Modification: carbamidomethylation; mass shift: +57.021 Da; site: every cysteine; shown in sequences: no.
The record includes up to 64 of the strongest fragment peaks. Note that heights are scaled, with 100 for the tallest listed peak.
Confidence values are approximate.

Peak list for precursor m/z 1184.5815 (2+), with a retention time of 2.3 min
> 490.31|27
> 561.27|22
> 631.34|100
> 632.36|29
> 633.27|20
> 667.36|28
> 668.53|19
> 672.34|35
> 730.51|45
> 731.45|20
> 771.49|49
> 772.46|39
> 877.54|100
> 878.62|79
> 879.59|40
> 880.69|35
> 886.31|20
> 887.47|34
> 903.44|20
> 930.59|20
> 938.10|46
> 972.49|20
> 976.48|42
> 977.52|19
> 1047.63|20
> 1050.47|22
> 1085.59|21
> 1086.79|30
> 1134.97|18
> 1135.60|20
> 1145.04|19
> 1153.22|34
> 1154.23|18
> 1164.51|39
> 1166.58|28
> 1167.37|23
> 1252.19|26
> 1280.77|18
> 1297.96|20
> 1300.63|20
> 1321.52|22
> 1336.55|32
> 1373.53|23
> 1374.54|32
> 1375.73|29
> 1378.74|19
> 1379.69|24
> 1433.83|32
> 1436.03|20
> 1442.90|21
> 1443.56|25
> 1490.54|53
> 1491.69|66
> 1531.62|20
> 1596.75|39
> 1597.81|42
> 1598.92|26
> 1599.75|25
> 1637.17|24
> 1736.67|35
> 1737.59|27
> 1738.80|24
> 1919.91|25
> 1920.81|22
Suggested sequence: QATAAVMVSMDDTAVFVTVVGQK [90%]
PTMs: none | Theoretical neutral mass: 2367.1814 Da | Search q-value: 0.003 | Precursor neutral mass: 2367.148 Da | Order taken from the database: Q1-V8, S9-M10, D11-T13, T18-K23
Fragment matches: 631.34 [y6]; 877.54 [y8]; 1491.69 [b15]; 730.51 [y7]; 1597.81 [y15 13C]; 976.48 [y9]; 1596.75 [y15]; 1374.54 [b14-H2O]; 1375.73 [b14-H2O 13C]; 1919.91 [b19-H2O]; 1321.52 [b13]; 1920.81 [b19-H2O 13C]; 731.45 [y7 13C]; 972.49 [b10-H2O]; 1047.63 [y10]; 977.52 [y9 13C]; 1378.74 [y13]

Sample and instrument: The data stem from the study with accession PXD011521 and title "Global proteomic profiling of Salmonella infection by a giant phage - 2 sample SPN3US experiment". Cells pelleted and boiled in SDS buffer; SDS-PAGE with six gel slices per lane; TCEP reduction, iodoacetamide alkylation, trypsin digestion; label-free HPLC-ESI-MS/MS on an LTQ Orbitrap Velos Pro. Enzymatic digestion was performed using trypsin. Which instrument? LTQ Orbitrap Velos. Low-resolution MS/MS; allow 0.5 m/z on fragment masses.